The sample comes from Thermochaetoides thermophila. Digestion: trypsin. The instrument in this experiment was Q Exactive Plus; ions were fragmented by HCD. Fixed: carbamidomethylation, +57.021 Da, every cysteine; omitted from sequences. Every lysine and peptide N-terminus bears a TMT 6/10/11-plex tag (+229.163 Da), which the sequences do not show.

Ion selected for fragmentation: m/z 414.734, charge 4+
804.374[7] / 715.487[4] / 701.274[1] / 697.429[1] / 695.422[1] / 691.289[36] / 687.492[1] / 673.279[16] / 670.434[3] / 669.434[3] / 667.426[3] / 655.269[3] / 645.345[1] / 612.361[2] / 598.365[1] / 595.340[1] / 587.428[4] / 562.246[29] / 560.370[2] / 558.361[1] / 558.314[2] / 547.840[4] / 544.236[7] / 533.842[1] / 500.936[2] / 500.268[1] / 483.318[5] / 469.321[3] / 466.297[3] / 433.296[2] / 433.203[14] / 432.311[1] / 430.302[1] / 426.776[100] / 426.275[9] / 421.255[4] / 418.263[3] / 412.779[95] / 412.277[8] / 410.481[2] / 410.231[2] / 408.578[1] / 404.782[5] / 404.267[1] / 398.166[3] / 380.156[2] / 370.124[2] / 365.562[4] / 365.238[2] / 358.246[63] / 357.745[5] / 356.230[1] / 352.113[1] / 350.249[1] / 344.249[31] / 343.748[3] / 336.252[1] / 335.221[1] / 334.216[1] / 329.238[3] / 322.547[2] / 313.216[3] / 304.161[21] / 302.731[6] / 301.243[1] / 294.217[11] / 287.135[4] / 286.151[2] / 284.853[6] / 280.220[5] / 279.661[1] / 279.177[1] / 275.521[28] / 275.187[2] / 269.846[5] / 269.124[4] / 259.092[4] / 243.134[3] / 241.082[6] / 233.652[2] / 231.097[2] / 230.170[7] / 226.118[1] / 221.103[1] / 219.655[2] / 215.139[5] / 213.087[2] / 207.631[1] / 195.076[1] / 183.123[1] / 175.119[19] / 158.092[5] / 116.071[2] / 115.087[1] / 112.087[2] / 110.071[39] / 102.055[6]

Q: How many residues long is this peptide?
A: Length: 9 residues.

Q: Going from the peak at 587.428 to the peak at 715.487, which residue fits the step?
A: Observed 128.059, residue mass 128.059, matched to glutamine (Q).

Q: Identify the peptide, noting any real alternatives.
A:
#1 KQHLEEEER (confident)

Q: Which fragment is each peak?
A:
102.055 immonium E
110.071 immonium H
112.087 immonium R-NH3
158.092 y1-NH3
175.119 y1
215.139 internal-LE-CO
230.170 intact tag
231.097 internal-EE-CO
241.082 internal-EE-H2O
243.134 internal-LE
259.092 internal-EE
284.853 b3+++
286.151 y2-H2O
287.135 y2-NH3
294.217 b1++
304.161 y2
322.547 b4+++
358.246 b2++
365.562 b5+++
408.578 b6+++
410.231 parent-H2O++++
410.481 parent-H2O++++ M+1
418.263 b3-NH3++
426.776 b3++
433.203 y3
483.318 b4++
544.236 y4-H2O
547.840 b5++
562.246 y4
587.428 b1
612.361 b6++
673.279 y5-H2O
687.492 a2
691.289 y5
715.487 b2
804.374 y6

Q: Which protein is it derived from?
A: NADH-ubiquinone oxidoreductase-like protein (CTHT_0009140, G0S086, Chaetomium thermophilum), residues 123 to 131.

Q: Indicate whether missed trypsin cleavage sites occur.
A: Number missed: 1, directly after K1.

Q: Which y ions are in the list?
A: y1, y2, y3, y4, y5 and y6.

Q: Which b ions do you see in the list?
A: b1, b2, b3, b4, b5 and b6.